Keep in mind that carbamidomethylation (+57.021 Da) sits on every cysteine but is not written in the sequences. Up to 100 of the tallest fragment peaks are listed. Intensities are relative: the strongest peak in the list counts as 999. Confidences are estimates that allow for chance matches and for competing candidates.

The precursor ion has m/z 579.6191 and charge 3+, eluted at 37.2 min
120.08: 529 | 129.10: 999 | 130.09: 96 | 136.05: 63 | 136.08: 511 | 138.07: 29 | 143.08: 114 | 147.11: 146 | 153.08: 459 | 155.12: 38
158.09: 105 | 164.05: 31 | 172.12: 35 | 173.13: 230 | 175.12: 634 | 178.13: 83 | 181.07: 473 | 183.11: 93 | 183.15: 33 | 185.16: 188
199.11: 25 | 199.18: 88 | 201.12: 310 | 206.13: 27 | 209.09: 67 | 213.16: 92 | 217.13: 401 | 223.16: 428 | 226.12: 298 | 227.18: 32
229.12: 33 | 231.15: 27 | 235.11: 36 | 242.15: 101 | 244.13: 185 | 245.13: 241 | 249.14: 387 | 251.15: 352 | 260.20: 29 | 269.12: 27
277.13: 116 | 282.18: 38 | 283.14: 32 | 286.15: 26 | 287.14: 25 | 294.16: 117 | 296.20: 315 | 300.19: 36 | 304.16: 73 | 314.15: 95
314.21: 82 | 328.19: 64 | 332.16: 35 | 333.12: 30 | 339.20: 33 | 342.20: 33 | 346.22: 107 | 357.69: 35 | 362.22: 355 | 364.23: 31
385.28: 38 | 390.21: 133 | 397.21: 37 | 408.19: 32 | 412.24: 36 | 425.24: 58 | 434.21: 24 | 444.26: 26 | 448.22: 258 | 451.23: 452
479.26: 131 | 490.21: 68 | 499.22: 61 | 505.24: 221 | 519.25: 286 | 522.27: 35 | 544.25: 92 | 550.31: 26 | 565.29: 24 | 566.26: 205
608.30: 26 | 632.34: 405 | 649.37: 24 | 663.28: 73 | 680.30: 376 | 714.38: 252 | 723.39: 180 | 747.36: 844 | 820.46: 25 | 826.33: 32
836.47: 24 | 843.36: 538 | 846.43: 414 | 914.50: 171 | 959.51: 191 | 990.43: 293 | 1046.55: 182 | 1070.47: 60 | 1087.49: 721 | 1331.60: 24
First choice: [Carbamyl]-HLLDKPFYNDFER
Estimated confidence: firm, 99%
Molecular formula: C80H113N21O23; Calculated mass: 1735.8318 Da; Precursor error: +2.1 ppm; Explained intensity: 37%; Protein: Polyunsaturated fatty acid 5-lipoxygenase (ALOX5, P09917); Species: Homo sapiens; Neutral mass: 1735.835 Da; Residues the ladder does not order: L3-D4
Identified fragments:
m/z 1087.49: y8
m/z 175.12: y1
m/z 843.36: y6
m/z 120.08: F immonium
m/z 136.08: Y immonium
m/z 181.07: b1
m/z 153.08: a1
m/z 451.23: y3
m/z 680.30: y5
m/z 226.12: y3++
m/z 990.43: y7
m/z 566.26: y4
m/z 294.16: b2
m/z 158.09: y1-NH3
m/z 544.25: y8++
m/z 304.16: y2
m/z 663.28: y5-NH3
m/z 522.27: b4
m/z 342.20: int(LLD)
m/z 826.33: y6-NH3
m/z 408.19: int(PFY)
m/z 608.30: y9++
m/z 286.15: y2-H2O
m/z 287.14: y2-NH3
m/z 434.21: y3-NH3

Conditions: Sample: Homo sapiens. Recorded for this sample: material: lung tissue; clinical group: adjacent non-tumor lung; method: label-free LC-MS/MS, Q Exactive, basic reversed-phase fractionation; fraction: bRPLC fraction 08. The proteins underwent trypsin digestion. How were the ions fragmented? By HCD.